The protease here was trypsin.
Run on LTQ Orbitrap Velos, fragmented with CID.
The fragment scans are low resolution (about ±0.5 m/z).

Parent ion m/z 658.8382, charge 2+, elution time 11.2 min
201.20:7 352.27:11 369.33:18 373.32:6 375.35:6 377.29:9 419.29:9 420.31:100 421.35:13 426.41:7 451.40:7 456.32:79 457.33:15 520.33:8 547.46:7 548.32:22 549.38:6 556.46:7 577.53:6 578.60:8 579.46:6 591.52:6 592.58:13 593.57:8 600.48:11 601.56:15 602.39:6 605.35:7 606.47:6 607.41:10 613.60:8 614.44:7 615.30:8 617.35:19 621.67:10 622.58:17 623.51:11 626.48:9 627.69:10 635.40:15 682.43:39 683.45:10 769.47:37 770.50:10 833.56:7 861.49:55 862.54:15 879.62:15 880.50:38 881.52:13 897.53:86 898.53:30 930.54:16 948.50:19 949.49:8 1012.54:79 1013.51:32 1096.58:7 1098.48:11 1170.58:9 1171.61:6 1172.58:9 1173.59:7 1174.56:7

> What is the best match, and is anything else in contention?
[iTRAQ8plex]-DQSPESPPR
Assignment confidence: near certain, 98%

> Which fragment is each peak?
ion	m/z
y3-NH3	352.27
y3	369.33
b1	420.31
b1 M+1	421.35
y4	456.32
y4 M+1	457.33
a2	520.33
b2	548.32
b2 M+1	549.38
a3	607.41
b3-H2O	617.35
b3	635.40
y6	682.43
y6 M+1	683.45
y7	769.47
y7 M+1	770.50
a5	833.56
b5	861.49
b5 M+1	862.54
y8-NH3	880.50
y8-NH3 M+1	881.52
y8	897.53
y8 M+1	898.53
b6-H2O	930.54
b6	948.50
b6 M+1	949.49

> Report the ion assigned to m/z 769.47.
The peak at m/z 769.47 belongs to y7, i.e. the last 7 residues (SPESPPR), charge 1+.